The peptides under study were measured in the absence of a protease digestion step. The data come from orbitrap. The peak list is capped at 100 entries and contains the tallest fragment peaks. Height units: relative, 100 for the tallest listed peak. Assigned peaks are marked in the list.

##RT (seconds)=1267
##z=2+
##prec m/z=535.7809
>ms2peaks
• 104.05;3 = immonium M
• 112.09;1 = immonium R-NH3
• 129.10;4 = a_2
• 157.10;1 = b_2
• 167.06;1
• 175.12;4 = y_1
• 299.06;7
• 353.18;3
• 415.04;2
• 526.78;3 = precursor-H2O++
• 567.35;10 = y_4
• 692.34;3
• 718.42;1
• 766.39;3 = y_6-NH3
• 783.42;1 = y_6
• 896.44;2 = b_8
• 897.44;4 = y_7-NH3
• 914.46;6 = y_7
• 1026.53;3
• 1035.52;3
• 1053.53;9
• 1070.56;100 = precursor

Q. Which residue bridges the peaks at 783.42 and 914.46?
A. Subtraction gives 131.04, which matches the residue mass of methionine (M) (131.04).

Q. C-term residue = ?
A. R = arginine.

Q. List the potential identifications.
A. GVMTDVHRR
Chance of being right: 99%

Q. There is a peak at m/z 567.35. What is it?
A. The m/z 567.35 peak is y_4, meaning the last 4 residues (VHRR), charge 1+.

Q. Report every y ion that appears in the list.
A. y1, y4, y6 and y7.

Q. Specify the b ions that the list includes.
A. b2 and b8.